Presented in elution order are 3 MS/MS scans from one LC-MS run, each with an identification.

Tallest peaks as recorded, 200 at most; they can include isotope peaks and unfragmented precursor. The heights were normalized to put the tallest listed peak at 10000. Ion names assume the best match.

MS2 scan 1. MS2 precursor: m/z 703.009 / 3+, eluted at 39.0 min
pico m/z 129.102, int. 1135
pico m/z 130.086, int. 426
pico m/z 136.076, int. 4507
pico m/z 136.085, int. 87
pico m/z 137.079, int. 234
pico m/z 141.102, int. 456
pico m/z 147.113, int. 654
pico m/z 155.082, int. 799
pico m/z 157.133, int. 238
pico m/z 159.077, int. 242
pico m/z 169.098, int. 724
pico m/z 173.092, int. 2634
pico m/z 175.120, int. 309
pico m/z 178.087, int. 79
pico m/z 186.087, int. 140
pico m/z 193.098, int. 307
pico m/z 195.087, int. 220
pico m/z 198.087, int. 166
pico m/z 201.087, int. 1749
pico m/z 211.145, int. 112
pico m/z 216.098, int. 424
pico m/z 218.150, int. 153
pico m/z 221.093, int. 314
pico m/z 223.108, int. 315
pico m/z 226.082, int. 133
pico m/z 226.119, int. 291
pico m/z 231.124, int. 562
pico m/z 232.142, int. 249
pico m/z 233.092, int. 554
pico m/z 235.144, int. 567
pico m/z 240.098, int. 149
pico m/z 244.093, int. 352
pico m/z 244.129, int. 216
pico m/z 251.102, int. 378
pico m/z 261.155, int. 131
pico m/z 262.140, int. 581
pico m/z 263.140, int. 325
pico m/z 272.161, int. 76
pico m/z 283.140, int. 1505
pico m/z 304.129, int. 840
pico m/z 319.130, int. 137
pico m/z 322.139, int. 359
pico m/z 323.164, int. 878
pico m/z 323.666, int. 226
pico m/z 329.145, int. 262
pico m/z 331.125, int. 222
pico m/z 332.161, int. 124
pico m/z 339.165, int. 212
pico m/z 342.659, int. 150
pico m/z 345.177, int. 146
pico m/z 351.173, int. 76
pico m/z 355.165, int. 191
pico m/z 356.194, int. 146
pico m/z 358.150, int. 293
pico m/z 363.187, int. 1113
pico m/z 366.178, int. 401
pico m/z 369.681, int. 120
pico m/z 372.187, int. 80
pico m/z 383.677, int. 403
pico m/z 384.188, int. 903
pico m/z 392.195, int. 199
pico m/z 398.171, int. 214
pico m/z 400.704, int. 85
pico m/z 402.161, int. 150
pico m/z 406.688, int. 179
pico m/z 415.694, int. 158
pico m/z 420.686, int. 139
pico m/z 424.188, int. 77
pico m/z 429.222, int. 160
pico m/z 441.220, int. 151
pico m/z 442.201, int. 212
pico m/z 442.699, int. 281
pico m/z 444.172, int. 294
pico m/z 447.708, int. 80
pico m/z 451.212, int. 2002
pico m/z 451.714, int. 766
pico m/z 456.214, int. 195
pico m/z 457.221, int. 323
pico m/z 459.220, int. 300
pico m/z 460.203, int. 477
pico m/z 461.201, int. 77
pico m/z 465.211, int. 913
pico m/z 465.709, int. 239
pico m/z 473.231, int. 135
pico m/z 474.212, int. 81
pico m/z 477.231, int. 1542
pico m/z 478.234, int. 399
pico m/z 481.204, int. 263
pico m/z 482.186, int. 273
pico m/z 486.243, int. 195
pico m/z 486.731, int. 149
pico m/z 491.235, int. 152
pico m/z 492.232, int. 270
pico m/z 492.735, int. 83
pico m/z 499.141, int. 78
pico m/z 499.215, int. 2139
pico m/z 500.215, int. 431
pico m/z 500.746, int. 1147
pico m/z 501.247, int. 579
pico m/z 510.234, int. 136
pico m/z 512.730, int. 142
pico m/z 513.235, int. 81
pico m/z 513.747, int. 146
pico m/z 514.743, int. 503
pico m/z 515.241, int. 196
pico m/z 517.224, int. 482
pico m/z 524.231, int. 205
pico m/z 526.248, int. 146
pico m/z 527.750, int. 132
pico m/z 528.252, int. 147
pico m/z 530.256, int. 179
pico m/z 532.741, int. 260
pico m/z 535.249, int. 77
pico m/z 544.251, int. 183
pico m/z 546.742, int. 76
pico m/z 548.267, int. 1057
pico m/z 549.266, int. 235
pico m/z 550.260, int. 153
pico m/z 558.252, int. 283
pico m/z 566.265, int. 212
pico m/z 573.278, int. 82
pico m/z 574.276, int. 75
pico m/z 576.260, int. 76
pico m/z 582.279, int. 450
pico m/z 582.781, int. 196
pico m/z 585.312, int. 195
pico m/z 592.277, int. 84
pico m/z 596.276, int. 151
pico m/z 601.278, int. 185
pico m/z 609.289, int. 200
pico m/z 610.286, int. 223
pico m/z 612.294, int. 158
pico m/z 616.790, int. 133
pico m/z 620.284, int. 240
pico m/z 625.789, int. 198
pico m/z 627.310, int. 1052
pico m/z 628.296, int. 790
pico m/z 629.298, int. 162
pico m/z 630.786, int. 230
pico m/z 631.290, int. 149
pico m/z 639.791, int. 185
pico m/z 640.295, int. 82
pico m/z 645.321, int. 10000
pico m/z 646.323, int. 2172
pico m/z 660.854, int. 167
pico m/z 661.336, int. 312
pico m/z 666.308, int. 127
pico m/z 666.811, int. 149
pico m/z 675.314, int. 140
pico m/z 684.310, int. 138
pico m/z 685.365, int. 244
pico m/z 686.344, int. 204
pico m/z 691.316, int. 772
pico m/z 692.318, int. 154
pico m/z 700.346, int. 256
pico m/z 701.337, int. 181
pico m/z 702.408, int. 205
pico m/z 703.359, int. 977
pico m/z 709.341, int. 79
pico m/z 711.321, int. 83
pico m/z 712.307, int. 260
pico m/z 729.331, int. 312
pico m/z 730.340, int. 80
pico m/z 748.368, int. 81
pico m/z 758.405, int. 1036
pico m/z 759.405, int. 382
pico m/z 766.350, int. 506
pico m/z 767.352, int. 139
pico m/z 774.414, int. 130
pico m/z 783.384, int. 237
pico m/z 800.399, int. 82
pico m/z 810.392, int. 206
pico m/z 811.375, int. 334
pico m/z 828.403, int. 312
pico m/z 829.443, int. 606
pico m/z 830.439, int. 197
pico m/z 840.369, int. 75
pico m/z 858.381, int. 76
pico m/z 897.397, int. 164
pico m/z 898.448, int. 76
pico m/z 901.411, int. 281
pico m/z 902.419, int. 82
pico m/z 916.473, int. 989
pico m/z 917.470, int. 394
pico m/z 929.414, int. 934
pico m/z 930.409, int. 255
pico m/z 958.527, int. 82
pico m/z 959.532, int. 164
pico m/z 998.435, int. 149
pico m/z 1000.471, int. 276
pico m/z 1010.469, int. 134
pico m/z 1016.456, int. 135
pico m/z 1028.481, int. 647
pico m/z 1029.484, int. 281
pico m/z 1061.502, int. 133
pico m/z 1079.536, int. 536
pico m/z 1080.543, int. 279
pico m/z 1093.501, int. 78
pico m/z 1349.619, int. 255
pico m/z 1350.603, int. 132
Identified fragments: y1 147.113, y2 262.140, y3 363.187, y4 477.231, y5 548.267, y6 645.321, y6²⁺ 323.164, y7 758.405, y8 829.443, y9 916.473, y10 1079.536, b2 201.087, b3 329.145, b4 444.172, b6²⁺ 355.165, b7 766.350, b7²⁺ 383.677, b8 929.414, b8²⁺ 465.211, b9 1028.481, b9²⁺ 514.743, b10²⁺ 596.276, b11²⁺ 639.791, b12 1349.619, b12²⁺ 675.314, y1-H2O 129.102, y1-NH3 130.086, y2-H2O 244.129, y3-H2O 345.177, y4-H2O 459.220, y4-NH3 460.203, y5-H2O 530.256, y6-H2O 627.310, y6-NH3 628.296, b6-H2O 691.316, b9-H2O 1010.469, b11-H2O²⁺ 630.786, b12-H2O²⁺ 666.308, a2 173.092, a8 901.411, internal-PA-CO 141.102, internal-SA 159.077, internal-PA 169.098, internal-AN 186.087, internal-GY-CO 193.098, internal-HG 195.087, internal-NT-H2O 198.087, internal-IP 211.145, internal-NT 216.098, internal-GY 221.093, internal-YS-CO 223.108, internal-YS-H2O 233.092, internal-YV-CO 235.144, internal-QD 244.093, internal-YS 251.102, internal-YV 263.140, internal-SAI 272.161, internal-PAN 283.140, internal-YSA-H2O 304.129, internal-YSA 322.139, internal-NTD 331.125, internal-HGY 358.150, internal-QDK 372.187, internal-PANT 384.188, internal-ANTD 402.161, internal-HGYV 457.221, internal-KHGY 486.243, internal-PANTD 499.215, internal-YVYS 513.235, imm(Y) 136.076, imm(Y)+i 137.079, y6²⁺+i 323.666, b8²⁺+i 465.709, y4+i 478.234, internal-PANTD+i 500.215, b9²⁺+i 515.241, y5+i 549.266, y6-NH3+i 629.298, b11-H2O²⁺+i 631.290, b11²⁺+i 640.295, y6+i 646.323, b12-H2O²⁺+i 666.811, b6-H2O+i 692.318, y7+i 759.405, b7+i 767.352, y8+i 830.439, a8+i 902.419, y9+i 917.470, b8+i 930.409, b9+i 1029.484, y10+i 1080.543
Match: AEQDKHGYVYSAIPANTDK
Estimated probability: 99%
Taxon: Treponema denticola

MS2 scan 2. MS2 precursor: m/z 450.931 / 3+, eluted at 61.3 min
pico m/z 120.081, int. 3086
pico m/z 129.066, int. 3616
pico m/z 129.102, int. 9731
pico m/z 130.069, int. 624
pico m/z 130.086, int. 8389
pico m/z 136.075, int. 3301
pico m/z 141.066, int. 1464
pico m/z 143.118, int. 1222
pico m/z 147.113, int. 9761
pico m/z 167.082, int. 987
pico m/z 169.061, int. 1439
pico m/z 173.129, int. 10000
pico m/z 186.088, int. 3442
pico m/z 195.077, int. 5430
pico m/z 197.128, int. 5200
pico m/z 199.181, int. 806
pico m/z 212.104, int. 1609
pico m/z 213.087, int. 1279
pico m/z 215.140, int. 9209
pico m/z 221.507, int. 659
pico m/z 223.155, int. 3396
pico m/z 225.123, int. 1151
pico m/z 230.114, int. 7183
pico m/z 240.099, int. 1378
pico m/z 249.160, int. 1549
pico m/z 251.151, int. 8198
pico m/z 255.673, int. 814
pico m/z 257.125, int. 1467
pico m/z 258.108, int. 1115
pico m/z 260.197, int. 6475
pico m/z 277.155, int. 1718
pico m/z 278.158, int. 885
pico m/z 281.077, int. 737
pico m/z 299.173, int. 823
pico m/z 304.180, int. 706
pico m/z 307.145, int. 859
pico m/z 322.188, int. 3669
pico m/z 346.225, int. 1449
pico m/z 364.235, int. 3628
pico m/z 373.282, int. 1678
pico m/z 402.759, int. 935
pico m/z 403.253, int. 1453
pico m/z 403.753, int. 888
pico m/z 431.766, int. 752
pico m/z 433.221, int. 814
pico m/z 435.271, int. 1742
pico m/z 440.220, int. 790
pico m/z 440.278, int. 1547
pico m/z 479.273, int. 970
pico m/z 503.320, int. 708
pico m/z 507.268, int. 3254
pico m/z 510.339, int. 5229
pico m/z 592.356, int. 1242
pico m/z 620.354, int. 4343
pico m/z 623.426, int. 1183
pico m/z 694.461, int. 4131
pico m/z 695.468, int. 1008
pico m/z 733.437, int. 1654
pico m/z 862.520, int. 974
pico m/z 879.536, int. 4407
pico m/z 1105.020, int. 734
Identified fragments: y1 147.113, y2 260.197, y3 373.282, y4 510.339, y4²⁺ 255.673, y5 623.426, y6 694.461, y8 879.536, y8²⁺ 440.278, b2 230.114, y1-H2O 129.102, y1-NH3 130.086, y7-NH3²⁺ 403.253, y8-NH3 862.520, y8-NH3²⁺ 431.766, b2-H2O 212.104, b2-NH3 213.087, internal-GQA 257.125, internal-IGQ 299.173, internal-ALH 322.188, internal-LHL 364.235, internal-ALHL 435.271, y7-NH3²⁺+i 403.753, y6+i 695.468
Match: TQEIGQALHLLK
Estimated probability: 99%
Taxon: Treponema denticola

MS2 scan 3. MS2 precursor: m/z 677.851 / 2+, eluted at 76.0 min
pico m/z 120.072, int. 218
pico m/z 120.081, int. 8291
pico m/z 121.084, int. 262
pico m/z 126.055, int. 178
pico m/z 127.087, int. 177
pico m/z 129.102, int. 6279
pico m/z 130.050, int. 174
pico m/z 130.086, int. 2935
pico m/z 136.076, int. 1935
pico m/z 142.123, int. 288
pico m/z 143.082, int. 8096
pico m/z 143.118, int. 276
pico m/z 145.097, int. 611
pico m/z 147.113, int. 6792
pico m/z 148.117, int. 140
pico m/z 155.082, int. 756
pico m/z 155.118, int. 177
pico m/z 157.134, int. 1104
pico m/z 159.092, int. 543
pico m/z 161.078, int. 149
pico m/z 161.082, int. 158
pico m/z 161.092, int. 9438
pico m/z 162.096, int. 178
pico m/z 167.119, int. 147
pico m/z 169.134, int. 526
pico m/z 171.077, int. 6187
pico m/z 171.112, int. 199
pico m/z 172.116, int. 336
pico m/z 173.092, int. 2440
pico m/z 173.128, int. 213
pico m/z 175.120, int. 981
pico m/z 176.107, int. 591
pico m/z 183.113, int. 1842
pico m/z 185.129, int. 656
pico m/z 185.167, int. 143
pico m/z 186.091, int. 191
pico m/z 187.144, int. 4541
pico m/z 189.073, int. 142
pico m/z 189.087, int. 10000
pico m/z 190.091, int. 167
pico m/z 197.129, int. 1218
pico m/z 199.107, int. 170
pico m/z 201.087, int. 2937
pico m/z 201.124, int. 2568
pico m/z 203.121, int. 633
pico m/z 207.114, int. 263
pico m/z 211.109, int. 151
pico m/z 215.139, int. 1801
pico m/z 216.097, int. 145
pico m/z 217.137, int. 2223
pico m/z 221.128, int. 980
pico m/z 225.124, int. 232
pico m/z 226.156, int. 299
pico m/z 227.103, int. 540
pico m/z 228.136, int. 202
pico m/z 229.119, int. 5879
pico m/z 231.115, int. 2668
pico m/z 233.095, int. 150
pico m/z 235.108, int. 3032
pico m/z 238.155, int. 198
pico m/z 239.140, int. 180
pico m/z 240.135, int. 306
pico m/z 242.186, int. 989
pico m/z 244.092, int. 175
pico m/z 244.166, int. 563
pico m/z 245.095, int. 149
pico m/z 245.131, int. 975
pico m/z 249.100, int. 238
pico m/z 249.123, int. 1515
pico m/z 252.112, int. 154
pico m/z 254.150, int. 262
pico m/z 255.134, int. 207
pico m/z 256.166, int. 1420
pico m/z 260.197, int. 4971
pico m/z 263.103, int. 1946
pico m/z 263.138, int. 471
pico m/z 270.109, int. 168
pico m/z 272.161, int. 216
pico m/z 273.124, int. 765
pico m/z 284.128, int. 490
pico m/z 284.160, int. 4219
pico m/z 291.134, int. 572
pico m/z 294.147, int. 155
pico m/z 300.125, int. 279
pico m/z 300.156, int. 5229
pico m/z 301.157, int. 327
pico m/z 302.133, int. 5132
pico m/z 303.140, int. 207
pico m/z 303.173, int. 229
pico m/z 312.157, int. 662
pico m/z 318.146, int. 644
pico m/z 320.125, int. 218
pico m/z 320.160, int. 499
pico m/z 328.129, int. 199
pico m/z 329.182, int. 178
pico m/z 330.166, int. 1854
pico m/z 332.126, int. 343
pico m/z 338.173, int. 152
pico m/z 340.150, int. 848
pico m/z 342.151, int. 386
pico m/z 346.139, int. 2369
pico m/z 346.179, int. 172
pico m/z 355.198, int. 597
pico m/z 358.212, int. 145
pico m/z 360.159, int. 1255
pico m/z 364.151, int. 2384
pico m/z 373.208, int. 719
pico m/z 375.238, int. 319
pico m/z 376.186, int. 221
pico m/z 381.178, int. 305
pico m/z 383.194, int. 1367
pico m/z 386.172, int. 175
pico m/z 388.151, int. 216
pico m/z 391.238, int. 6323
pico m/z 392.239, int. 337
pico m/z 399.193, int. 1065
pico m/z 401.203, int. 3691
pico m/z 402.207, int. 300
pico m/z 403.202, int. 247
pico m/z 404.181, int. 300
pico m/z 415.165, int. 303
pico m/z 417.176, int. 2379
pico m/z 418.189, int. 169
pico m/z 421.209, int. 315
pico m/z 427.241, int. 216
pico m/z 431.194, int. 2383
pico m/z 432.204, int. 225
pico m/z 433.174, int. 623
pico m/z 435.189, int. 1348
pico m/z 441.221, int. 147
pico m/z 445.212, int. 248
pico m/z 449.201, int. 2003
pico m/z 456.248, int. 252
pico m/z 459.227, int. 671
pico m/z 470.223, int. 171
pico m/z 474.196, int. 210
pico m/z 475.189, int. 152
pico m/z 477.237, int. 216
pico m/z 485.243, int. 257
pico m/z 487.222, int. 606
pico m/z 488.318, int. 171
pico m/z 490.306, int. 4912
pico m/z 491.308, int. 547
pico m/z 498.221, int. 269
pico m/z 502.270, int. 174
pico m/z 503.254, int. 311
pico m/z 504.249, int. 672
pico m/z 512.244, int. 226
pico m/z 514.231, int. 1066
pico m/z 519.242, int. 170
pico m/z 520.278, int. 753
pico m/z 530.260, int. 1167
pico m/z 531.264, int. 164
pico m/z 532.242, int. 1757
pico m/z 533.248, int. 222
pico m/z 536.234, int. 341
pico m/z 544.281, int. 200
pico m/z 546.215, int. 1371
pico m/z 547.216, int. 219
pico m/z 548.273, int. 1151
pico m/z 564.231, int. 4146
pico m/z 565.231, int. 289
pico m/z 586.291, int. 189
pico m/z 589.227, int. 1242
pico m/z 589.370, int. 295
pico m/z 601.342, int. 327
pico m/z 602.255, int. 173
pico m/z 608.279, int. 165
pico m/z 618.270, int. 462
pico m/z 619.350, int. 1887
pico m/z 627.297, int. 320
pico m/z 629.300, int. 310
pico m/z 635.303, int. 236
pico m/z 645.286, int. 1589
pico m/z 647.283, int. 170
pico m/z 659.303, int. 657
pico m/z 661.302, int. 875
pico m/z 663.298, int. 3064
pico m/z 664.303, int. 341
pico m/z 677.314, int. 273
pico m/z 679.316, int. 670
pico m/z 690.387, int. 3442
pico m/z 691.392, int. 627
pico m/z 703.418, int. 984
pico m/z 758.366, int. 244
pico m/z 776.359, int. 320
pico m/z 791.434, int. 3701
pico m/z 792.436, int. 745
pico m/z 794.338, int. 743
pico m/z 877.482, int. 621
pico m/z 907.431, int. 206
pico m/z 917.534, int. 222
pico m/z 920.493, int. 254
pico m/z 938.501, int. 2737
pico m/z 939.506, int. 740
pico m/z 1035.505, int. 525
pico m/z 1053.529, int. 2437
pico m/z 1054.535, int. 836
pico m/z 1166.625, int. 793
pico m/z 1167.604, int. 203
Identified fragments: y1 147.113, y2 260.197, y3 391.238, y4 490.306, y5 619.350, y6 690.387, y7 791.434, y8 938.501, y9 1053.529, b2 189.087, y1-H2O 129.102, y1-NH3 130.086, y2-H2O 242.186, y5-H2O 601.342, y8-H2O 920.493, b2-H2O 171.077, b3-H2O 284.160, a2 161.092, internal-AEV 300.156, internal-TAE 302.133, internal-TLD-H2O 312.157, internal-FTA 320.160, internal-TLD 330.166, internal-EVM-H2O 342.151, internal-DFT-H2O 346.139, internal-EVM 360.159, internal-DFT 364.151, internal-LDF 376.186, internal-TAEV 401.203, internal-AEVM 431.194, internal-DFTA 435.189, internal-FTAE 449.201, internal-TLDF 477.237, imm(F) 120.081, imm(F)+i 121.084, y1+i 148.117, a2+i 162.096, b2+i 190.091, internal-AEV+i 301.157, y3+i 392.239, internal-TAEV+i 402.207, y4+i 491.308, y6+i 691.392, y7+i 792.436, y8+i 939.506, y9+i 1054.535
Match: STLDFTAEVMIK
Estimated probability: 99%
Taxon: Treponema denticola

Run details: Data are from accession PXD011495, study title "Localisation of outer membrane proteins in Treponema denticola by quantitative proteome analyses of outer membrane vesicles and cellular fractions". Sample species: Treponema denticola ATCC 35405. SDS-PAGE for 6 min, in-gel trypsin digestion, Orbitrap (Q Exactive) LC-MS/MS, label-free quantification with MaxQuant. Conditions of this sample: strain: ATCC 35405. Proteins were digested with trypsin. Peptides were fragmented with HCD and the spectra were recorded on Q Exactive.